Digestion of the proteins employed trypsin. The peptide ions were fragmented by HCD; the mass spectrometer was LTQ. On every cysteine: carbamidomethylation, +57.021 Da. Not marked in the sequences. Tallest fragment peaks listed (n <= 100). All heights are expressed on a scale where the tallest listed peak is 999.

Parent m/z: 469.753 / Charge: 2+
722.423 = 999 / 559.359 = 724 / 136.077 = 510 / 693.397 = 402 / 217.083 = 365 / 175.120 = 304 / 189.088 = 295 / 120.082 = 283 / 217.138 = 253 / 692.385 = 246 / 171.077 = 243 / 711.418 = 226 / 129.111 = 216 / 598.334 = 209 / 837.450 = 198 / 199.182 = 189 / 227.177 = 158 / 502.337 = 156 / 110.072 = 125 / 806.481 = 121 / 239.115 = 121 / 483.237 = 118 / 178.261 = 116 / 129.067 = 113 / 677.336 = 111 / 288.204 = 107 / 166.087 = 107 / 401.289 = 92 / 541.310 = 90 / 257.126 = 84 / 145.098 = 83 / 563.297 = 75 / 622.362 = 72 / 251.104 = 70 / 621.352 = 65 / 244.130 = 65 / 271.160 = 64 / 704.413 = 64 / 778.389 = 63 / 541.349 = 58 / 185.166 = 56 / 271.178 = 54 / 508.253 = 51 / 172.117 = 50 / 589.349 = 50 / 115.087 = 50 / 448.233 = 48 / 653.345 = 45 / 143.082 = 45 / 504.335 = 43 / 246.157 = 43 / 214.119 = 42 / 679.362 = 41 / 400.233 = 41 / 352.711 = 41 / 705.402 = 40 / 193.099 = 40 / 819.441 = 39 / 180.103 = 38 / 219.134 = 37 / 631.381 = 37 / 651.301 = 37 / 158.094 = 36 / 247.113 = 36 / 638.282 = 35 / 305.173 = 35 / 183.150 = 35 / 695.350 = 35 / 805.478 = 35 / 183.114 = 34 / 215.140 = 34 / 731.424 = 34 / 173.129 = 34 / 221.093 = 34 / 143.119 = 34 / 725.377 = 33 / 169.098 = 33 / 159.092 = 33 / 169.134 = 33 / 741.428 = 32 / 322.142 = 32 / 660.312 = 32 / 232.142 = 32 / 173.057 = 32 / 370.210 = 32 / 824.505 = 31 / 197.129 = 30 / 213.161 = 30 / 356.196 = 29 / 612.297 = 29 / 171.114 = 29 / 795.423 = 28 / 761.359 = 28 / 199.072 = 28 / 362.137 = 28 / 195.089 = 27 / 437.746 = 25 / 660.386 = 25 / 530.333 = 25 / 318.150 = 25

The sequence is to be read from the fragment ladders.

Since the precursor at m/z 469.753 has charge 2+, its neutral mass is 937.491 Da.

y series | from C-terminus | start H2O + H+ (19.018):
y1 175.120: +156.102 = R
y2 288.204: +113.084 = L/I
y3 401.289: +113.085 = L/I
y4 502.337: +101.048 = T
y5 559.359: +57.022 = G
y6 722.423: +163.064 = Y
y7 837.450: +115.027 = D
From the end of the y ladder to the whole peptide (MH+): 101.05 = T

Stepping through the b ions from the N-terminus, beginning from a proton (1.007):
b2 217.083: +216.076 = tentatively D + T, or E + S, order unknown
b(n) 651.301: +434.218 = unidentified residues
Last b -> MH+ - H2O (whole peptide): 269.19 = tentatively L/I + R, order unknown

Spectrum assigned to TDYGTILR (calc. 937.487 Da). The masses do not tell L from I, so that choice is not read from the ladders.

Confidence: very high
Ions assigned: {"136.077": "immonium Y", "158.094": "y1-17", "175.120": "y1", "189.088": "a2", "193.099": "int(YG-28)", "197.129": "int(TI-18)", "199.072": "b2-18", "199.182": "int(IL-28)", "215.140": "int(TI)", "217.083": "b2", "221.093": "int(YG)", "227.177": "int(IL)", "271.178": "y2-17", "288.204": "y2", "322.142": "int(YGT)", "352.711": "y6-18^2", "362.137": "b3-18", "401.289": "y3", "502.337": "y4", "541.349": "y5-18", "559.359": "y5", "651.301": "b6", "704.413": "y6-18", "705.402": "y6-17", "722.423": "y6", "819.441": "y7-18", "837.450": "y7"}